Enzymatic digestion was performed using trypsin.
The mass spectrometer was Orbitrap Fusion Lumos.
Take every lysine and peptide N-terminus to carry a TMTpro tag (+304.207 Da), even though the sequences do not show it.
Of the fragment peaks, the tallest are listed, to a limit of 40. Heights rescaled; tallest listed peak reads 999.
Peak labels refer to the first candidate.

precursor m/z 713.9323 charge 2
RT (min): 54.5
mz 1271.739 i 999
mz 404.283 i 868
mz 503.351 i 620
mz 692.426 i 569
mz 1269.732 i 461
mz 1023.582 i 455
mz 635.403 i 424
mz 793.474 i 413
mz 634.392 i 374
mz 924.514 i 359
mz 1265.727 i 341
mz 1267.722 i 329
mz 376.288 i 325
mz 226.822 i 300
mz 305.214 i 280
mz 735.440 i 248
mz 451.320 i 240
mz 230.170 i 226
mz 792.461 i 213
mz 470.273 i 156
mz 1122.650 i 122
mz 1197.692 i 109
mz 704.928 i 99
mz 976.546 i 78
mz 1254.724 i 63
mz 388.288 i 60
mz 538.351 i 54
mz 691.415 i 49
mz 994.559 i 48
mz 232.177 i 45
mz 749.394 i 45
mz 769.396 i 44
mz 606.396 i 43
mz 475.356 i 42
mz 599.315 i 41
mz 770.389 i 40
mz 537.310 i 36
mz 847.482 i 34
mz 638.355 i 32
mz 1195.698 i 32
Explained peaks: 404.28 is b(1) | 503.35 is b(2) | 692.43 is y(4) | 1023.58 is y(7) | 635.40 is y(3) | 793.47 is y(5) | 634.39 is b(3) | 924.51 is y(6) | 376.29 is a(1) | 305.21 is whole tag | 735.44 is b(4) | 451.32 is y(1) | 792.46 is b(5) | 704.93 is precursor-18^2 | 976.55 is b(7) | 538.35 is y(2) | 606.40 is a(3) | 475.36 is a(2)
Proposed sequence: VVMTGPSK [99%]
Modified residues: only the fixed ones | Formula: C51[13C]14H113N11[15N]4O17S | Calculated mass: 1425.8511 Da | Matched intensity: 61% | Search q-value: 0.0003 | Residues the ladder does not order: none